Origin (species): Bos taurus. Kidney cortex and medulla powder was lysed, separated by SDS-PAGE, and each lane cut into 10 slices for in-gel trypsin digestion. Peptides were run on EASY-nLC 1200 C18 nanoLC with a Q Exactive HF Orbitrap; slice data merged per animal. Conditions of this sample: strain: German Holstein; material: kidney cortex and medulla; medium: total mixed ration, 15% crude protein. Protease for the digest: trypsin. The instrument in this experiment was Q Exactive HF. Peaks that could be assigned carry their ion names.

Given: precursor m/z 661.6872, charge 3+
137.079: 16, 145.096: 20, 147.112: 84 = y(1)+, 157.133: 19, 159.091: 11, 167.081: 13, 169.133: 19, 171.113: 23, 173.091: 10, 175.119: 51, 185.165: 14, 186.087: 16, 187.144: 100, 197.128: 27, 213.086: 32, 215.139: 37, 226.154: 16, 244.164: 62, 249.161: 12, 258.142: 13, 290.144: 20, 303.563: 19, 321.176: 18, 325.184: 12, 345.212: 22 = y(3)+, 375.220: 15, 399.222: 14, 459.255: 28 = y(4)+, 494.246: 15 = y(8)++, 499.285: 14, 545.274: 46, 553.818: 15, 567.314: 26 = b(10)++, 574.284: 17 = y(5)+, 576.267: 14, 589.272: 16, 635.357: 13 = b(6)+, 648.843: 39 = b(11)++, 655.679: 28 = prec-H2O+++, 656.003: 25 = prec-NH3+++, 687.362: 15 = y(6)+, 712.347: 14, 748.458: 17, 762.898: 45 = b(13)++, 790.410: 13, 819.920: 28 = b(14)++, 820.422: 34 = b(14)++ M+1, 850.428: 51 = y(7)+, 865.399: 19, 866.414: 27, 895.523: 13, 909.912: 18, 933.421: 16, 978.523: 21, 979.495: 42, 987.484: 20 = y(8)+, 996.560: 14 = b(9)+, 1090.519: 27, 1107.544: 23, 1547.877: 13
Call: PNRPLGLFTHYIDNPTK
ID confidence: very strong
Modified residues: none; Elemental formula: C91H139N25O25; Calculated monoisotopic mass: 1982.0374 Da; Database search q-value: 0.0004; Protein: medium-chain acyl-CoA ligase (ACSM3, F1MES1); Order not shown by the fragments: P1-G6, L7-T9, P15-T16